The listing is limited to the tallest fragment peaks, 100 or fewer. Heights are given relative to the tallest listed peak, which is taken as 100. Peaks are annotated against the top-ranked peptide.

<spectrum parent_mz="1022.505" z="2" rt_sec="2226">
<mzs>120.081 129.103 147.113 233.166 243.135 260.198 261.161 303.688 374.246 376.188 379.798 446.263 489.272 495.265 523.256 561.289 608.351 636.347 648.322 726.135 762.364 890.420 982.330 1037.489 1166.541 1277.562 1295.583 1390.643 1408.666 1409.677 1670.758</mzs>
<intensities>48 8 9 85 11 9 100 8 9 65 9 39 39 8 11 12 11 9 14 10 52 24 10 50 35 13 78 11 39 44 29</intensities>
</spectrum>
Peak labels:
- 120.081: imm F
- 129.103: y1-H2O
- 147.113: y1
- 233.166: a2
- 243.135: LE internal
- 260.198: y2
- 261.161: b2
- 374.246: b3
- 376.188: FLD internal
- 446.263: y4
- 489.272: b4
- 523.256: FLDF internal
- 561.289: y5
- 636.347: b5
- 648.322: y6
- 762.364: y7
- 890.420: y8
- 1037.489: y9
- 1166.541: y10
- 1277.562: y11-H2O
- 1295.583: y11
- 1390.643: y12-H2O
- 1408.666: y12
- 1409.677: y12 isotope
- 1670.758: y14
Proposed peptide: LFLDFLEEFQNSDGEIK
Est. probability: 0.99
Next best: none found
Modifications: none
Calculated mass: 2042.9837 Da
Explained intensity: 94%
Backbone bonds with an ion: 14 of 16
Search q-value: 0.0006
Neutral mass: 2042.995 Da
Order taken from the database: L1-F2, G14-E15

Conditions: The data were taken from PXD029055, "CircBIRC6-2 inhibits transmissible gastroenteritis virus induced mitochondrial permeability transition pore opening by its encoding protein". The sample was sourced from Sus scrofa domesticus. The digesting enzyme was trypsin. These are HCD spectra acquired on Orbitrap Fusion Lumos.